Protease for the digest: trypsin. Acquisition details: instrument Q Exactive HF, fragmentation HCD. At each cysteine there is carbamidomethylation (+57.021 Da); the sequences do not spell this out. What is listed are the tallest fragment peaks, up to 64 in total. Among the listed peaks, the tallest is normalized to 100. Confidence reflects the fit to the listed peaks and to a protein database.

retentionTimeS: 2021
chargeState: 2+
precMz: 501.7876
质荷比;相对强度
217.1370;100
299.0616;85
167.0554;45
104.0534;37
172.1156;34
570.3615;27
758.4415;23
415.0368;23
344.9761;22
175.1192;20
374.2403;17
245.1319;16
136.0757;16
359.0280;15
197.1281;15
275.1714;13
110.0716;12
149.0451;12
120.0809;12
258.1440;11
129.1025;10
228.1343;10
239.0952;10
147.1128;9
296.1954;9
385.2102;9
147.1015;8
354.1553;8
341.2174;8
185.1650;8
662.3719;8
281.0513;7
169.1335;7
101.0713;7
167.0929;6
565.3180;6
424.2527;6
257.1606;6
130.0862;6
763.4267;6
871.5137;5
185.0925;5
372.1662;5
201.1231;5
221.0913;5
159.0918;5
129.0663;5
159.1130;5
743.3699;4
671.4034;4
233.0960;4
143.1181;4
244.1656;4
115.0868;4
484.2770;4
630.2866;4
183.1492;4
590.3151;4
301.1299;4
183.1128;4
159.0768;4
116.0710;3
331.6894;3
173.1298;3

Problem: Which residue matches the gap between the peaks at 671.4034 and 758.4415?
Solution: Gap of 87.0381 observed, consistent with residue mass 87.0320 for serine (S).

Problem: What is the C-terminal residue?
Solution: Lysine, symbol K.

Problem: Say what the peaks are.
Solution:
147.1128  y1 +K
275.1714  y2 +Q
374.2403  y3 +V
570.3615  y5 +PV
671.4034  y6 +T
758.4415  y7 +S
245.1319  b2 +ML
129.1025  y1-H2O
130.0862  y1-NH3
257.1606  y2-H2O
258.1440  y2-NH3
217.1370  a2
296.1954  int. PVV
385.2102  int. STPV
424.2527  int. PVVQ
101.0713  immonium Q
104.0534  immonium M

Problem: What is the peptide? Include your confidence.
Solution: MLSTPVVQK (confidence 0.99)

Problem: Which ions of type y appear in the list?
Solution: y1, y2, y3, y5, y6 and y7.

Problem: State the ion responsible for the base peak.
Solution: Ion a2 is the peak at m/z 217.1370: the first 2 residues (ML), charge 1+, minus CO.